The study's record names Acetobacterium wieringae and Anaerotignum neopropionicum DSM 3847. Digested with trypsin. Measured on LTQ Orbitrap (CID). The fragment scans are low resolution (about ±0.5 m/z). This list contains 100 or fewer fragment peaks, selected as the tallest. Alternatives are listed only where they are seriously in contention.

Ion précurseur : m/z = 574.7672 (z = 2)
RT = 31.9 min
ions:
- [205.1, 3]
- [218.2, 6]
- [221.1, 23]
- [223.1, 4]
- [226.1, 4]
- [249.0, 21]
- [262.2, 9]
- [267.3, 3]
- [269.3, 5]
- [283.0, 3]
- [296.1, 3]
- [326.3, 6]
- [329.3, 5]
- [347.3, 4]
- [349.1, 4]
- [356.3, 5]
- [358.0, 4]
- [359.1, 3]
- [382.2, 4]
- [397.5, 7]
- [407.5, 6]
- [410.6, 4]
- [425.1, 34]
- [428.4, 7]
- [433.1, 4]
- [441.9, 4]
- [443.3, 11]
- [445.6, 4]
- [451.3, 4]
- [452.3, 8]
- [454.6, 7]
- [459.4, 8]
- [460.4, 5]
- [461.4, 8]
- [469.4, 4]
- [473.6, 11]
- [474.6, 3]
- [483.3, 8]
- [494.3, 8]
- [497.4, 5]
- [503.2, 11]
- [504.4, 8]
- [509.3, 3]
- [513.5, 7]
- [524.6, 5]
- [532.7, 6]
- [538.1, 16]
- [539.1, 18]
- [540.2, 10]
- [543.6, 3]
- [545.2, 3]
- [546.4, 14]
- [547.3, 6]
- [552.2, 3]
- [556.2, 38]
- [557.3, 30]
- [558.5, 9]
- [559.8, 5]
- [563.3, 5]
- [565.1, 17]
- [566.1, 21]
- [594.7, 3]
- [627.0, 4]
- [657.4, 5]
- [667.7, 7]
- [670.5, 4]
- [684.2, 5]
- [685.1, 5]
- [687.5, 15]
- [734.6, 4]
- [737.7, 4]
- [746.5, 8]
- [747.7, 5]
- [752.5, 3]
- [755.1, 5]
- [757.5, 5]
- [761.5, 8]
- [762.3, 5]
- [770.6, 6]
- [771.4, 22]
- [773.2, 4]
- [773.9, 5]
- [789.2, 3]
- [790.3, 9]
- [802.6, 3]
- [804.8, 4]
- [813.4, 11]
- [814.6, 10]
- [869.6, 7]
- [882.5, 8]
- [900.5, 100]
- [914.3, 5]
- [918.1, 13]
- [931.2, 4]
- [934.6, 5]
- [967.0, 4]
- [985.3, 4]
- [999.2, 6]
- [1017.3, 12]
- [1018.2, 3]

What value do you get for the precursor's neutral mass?
1147.520 Da, i.e. (m/z − 1.00728) × 2.

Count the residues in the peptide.
9 residues long.

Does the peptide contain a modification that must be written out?
The answer is no.

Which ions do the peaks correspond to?
218.2 = y2 | 221.1 = a2 | 249.0 = b2 | 347.3 = y3 | 494.3 = y4 | 566.1 = parent-H2O 2+ | 657.4 = y5 | 771.4 = y6 | 882.5 = y7-H2O | 900.5 = y7 | 914.3 = b7-NH3

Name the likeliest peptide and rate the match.
TFENYFEAK
Probability correct: 99%

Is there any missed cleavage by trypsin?
None.